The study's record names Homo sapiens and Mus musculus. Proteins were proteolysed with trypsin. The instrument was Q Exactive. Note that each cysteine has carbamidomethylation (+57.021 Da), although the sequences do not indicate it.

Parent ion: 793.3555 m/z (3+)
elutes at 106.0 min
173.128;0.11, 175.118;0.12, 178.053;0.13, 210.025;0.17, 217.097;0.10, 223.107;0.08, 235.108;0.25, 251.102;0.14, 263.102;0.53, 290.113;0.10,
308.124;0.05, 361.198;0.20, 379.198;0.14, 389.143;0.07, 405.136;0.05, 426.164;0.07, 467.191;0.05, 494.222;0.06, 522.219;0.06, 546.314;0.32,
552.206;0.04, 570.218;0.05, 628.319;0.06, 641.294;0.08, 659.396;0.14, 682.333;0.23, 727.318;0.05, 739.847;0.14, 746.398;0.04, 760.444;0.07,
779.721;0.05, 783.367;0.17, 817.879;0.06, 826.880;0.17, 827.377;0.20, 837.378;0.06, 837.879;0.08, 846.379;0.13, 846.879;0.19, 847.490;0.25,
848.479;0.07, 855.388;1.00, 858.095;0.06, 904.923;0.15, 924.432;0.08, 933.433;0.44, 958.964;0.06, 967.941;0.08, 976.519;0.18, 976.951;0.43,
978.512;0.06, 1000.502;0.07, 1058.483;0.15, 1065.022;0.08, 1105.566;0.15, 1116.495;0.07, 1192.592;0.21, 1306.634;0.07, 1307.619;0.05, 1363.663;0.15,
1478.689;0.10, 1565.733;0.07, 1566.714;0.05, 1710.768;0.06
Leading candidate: FDYSGVGSSDGNSEESTLGKWR (prob. 0.99)
Chemical formula: C101H148N28O39; Calculated mass: 2377.0458 Da; Mass error: -0.5 ppm; Matched intensity: 74%; Bond coverage: 18 of 21; Species: Homo sapiens; Observed mass: 2377.045 Da; Order not shown by the fragments: F1-D2, E15-S16, G19-K20
Assigned peaks: y1 = 175.118 | int(YS-CO) = 223.107 | a2 = 235.108 | int(YS) = 251.102 | b2 = 263.102 | int(YSG-H2O) = 290.113 | int(YSG) = 308.124 | y2 = 361.198 | b3 = 426.164 | y4 = 546.314 | b5-H2O = 552.206 | b5 = 570.218 | y5 = 659.396 | y12(2+) = 682.333 | y13(2+) = 739.847 | y6 = 760.444 | y14(2+) = 783.367 | y15-H2O(2+) = 817.879 | y15(2+) = 826.880 | y15(2+) 13C = 827.377 | y16-H2O(2+) = 846.379 | y16-NH3(2+) = 846.879 | y16(2+) = 855.388 | y17(2+) = 904.923 | y18-H2O(2+) = 924.432 | y18(2+) = 933.433 | y19-H2O(2+) = 967.941 | y8 = 976.519 | y19(2+) = 976.951 | y20(2+) = 1058.483 | y9 = 1105.566 | y10 = 1192.592 | y11 = 1306.634 | y12 = 1363.663 | y13 = 1478.689